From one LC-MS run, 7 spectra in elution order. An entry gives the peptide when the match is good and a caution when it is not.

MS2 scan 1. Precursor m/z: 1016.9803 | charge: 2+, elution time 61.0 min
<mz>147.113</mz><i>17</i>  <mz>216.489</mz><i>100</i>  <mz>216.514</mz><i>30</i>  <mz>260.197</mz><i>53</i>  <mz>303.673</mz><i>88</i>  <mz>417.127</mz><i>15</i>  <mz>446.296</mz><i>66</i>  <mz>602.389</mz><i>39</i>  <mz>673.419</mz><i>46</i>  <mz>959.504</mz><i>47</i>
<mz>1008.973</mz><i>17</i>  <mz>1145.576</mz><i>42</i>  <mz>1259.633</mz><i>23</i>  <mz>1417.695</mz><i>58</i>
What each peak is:
147.113  y(1)
260.197  y(2)
446.296  y(4)
602.389  y(6)
673.419  y(7)
959.504  y(10)
1145.576  y(11)
1259.633  y(12)
1417.695  y(14)
417.127  b(4)
First choice: N(deam)GEDAKGTNWGNDAGVSVLK (confidence 0.90)
Calculated mass: 2031.9498 Da; Explained intensity: 63%; Precursor neutral mass: 2031.946 Da

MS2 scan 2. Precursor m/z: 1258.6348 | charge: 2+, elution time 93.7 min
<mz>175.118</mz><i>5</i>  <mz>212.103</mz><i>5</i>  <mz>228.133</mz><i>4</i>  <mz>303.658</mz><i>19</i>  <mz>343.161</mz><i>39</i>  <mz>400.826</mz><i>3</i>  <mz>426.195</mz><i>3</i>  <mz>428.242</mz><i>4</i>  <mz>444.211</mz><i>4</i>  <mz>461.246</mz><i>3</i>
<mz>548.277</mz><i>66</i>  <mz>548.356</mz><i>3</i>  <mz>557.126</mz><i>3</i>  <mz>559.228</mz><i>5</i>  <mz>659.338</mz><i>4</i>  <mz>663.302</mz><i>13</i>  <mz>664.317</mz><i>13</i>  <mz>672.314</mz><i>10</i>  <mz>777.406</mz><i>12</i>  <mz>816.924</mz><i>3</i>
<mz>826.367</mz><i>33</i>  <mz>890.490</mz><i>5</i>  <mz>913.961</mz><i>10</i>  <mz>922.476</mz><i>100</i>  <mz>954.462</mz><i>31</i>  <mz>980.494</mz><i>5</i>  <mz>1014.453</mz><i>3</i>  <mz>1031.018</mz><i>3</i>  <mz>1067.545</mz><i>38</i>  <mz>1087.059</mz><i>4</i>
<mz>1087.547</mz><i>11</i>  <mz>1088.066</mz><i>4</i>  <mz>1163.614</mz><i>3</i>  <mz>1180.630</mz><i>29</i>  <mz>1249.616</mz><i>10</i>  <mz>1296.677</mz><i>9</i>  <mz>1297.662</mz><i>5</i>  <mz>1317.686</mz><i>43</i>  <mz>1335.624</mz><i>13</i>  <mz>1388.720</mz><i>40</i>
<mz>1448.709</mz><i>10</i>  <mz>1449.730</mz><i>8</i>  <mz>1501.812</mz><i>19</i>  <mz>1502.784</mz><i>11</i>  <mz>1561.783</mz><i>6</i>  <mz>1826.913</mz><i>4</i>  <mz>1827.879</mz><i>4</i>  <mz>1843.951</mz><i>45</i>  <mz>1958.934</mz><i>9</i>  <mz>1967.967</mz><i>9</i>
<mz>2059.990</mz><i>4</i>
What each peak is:
175.118  y(1)
461.246  y(4)
548.277  y(5)
663.302  y(6)
826.367  y(7)
954.462  y(8)
1067.545  y(9)
1180.630  y(10)
1317.686  y(11)
659.338  y(11)^2
1388.720  y(12)
1501.812  y(13)
816.924  y(14)^2
1843.951  y(16)
922.476  y(16)^2
2059.990  y(18)
1087.059  y(19)^2
228.133  b(2)
343.161  b(3)
672.314  b(6)
1014.453  b(9)
1335.624  b(12)
1448.709  b(13)
1561.783  b(14)
1967.967  b(17)
1163.614  y(10)-NH3
1826.913  y(16)-NH3
913.961  y(16)-NH3^2
1249.616  p-NH3^2
212.103  PN internal
444.211  NDLT internal
664.317  PNMLAH internal
First choice: INDLTDPNMLAHLLKYDSTQGR at M+1 (confidence 0.99)
Calculated mass: 2514.2537 Da; Explained intensity: 83%; Precursor neutral mass: 2515.255 Da (M+1 peak)

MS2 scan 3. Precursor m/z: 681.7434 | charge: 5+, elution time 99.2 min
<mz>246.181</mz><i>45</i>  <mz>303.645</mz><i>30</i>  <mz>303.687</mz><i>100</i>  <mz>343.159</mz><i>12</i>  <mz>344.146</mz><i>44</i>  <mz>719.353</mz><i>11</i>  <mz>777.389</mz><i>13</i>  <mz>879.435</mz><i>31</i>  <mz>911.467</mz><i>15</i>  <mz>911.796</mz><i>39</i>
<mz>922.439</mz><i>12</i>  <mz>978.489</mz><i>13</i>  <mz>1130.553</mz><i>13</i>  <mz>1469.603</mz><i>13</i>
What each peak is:
246.181  y(2)
719.353  y(13)^2
922.439  y(16)^2
879.435  y(23)^3
911.796  y(24)^3
343.159  b(3)
1130.553  y(20)-H2O^2
344.146  N(deam)VE internal
First choice: INDLTDPNMLAHLLKYDSTQGRFDGN(deam)VEVK (confidence 0.25); or INDLTDPNMLAHLLKYDSTQGRFDGNVEVK at M+1 (confidence 0.15); or INDLTDPNMLAHLLKYDSTQ(deam)GRFDGNVEVK (confidence 0.10)
Precursor neutral mass: 3403.681 Da

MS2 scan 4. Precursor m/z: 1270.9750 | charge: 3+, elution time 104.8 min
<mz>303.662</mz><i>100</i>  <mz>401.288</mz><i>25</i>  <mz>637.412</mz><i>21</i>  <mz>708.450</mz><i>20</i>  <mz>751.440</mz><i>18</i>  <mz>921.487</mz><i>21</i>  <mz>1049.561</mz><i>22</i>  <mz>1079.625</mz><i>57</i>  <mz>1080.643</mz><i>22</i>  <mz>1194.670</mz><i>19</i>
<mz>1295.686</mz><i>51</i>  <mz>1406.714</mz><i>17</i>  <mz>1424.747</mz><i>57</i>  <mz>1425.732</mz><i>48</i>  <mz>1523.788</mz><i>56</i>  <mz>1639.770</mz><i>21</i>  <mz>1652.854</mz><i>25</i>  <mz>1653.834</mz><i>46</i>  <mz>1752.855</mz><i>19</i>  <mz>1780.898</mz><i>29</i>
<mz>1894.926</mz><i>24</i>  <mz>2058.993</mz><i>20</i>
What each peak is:
401.288  y(3)
637.412  y(5)
708.450  y(6)
1079.625  y(10)
1194.670  y(11)
1295.686  y(12)
1424.747  y(13)
1523.788  y(14)
1652.854  y(15)
1780.898  y(17)
1894.926  y(18)
921.487  b(9)
1049.561  b(10)
1639.770  b(15)
1752.855  b(16)
1406.714  y(13)-H2O
First choice: VMLNALHAAQNSQNFIYNGAEVETDGNSLAHVILR at M+1 (confidence 0.55); or VMLNALHAAQNSQNFIYN(deam)GAEVETDGNSLAHVILR (confidence 0.30)
Either deamidation, or the instrument picked a heavier isotope.
Precursor neutral mass: 3809.903 Da (M+1 peak)

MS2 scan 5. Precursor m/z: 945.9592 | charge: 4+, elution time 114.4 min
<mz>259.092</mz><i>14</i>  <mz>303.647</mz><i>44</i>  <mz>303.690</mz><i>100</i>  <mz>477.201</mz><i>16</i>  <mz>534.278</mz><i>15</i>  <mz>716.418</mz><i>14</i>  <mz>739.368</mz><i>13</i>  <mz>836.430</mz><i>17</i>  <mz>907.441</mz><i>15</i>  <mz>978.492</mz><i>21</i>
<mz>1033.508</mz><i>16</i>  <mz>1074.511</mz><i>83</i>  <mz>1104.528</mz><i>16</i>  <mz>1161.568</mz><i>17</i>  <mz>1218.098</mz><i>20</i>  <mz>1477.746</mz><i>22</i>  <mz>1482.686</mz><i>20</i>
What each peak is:
534.278  y(4)
1074.511  y(8)
1104.528  y(18)^2
477.201  b(4)
First choice: FAEEVLQADDEVLISVMEHHSNIVPWQEAC(cam)RK at M+1 (confidence 0.45); or FAEEVLQADDEVLISVMEHHSN(deam)IVPWQEAC(cam)RK (confidence 0.15)
Either deamidation, or the instrument picked a heavier isotope.
Precursor neutral mass: 3779.808 Da (M+1 peak)

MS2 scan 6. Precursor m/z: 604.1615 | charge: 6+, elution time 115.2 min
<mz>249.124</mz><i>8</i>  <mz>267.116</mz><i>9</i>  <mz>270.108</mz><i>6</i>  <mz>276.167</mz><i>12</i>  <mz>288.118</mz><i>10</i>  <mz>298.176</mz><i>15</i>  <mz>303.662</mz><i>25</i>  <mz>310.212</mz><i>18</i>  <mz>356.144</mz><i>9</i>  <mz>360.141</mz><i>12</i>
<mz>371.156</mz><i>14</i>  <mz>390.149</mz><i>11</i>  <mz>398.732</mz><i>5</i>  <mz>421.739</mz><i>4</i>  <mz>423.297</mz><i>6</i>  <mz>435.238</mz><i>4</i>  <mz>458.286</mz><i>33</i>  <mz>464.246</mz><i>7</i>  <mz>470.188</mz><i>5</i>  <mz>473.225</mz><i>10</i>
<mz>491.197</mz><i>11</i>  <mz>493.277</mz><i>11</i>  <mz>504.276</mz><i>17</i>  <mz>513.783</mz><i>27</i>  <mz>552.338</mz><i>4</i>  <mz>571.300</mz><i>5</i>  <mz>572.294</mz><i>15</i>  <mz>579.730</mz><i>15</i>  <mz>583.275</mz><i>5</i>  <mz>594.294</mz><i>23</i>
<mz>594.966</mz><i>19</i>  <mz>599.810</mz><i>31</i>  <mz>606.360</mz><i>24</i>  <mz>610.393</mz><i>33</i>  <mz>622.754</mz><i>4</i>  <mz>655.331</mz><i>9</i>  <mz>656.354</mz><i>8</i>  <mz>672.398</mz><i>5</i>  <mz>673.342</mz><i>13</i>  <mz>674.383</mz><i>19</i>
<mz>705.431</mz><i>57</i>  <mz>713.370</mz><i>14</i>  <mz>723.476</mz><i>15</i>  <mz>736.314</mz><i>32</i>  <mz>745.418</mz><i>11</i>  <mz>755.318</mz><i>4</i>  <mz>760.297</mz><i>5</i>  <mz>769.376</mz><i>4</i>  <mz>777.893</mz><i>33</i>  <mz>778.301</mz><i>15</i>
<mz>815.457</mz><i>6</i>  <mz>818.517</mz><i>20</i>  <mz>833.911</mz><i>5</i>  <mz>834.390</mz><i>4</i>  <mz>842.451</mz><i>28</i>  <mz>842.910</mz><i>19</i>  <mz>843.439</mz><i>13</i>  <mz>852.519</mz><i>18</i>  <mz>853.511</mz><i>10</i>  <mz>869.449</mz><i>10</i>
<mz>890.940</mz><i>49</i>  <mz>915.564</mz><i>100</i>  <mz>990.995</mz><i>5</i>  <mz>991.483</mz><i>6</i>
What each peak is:
398.732  y(7)^2
464.246  y(8)^2
513.783  y(9)^2
571.300  y(10)^2
599.810  y(11)^2
656.354  y(12)^2
713.370  y(13)^2
777.893  y(14)^2
890.940  y(16)^2
594.294  y(16)^3
990.995  y(18)^2
610.393  b(6)
723.476  b(7)
852.519  b(8)
769.376  y(14)-NH3^2
833.911  y(15)-NH3^2
298.176  TVP internal
310.212  PVI internal
356.144  PEE internal
360.141  PMM internal
423.297  PVIL internal
470.188  PEEN internal
473.225  PMML internal
552.338  PVILE internal
572.294  PMMLV internal
583.275  PEENL internal
673.342  PMMLVT internal
First choice: TAKPVILEPMMLVTITVPEENLGDVMGHVTARR at M+2 (confidence 0.90)
Calculated mass: 3616.9143 Da; Explained intensity: 39%; Precursor neutral mass: 3618.925 Da (M+2 peak)

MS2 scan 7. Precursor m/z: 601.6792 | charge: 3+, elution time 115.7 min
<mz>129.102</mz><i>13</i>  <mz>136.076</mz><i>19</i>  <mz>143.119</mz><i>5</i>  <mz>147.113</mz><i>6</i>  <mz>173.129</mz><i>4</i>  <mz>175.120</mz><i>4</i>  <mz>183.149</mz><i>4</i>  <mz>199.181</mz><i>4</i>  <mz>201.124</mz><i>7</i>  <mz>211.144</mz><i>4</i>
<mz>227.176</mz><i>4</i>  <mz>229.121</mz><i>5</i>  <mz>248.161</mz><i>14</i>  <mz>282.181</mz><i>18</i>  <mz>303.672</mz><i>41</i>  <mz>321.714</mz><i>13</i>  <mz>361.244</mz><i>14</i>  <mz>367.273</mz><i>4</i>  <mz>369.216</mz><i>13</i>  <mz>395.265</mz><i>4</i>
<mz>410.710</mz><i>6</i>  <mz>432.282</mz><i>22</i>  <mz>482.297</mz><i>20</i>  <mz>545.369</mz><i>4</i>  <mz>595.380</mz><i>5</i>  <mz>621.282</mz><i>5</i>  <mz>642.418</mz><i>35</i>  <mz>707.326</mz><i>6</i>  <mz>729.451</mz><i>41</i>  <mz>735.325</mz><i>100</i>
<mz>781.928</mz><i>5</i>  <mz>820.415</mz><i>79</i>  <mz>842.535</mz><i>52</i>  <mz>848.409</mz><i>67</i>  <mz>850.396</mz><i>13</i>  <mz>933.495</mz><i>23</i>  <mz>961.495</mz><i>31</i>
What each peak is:
147.113  y(1)
248.161  y(2)
361.244  y(3)
432.282  y(4)
545.369  y(5)
642.418  y(6)
321.714  y(6)^2
729.451  y(7)
842.535  y(8)
621.282  b(6)
735.325  b(7)
848.409  b(8)
961.495  b(9)
129.102  y(1)-H2O
820.415  a(8)
933.495  a(9)
173.129  IS-CO internal
183.149  PL-CO internal
199.181  II-CO internal
201.124  IS internal
211.144  PL internal
227.176  II internal
282.181  PLA internal
369.216  SPLA internal
395.265  PLAL internal
First choice: AGIEVENIIISPLALTK plus a sodium ion in place of a proton (+21.982 Da), site not determined (confidence 0.90)
Precursor neutral mass: 1802.016 Da

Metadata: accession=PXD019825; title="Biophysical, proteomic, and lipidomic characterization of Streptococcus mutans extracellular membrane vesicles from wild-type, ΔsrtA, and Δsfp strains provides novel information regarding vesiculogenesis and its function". Taxonomy: Streptococcus mutans serotype C. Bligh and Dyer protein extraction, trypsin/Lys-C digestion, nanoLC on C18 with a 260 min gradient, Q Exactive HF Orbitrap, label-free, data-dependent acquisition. Sample conditions: material: cytoplasmic membrane; medium: Terleckyj defined medium; genotype: wild type. The digestion used trypsin. The measurements were made on Q Exactive HF.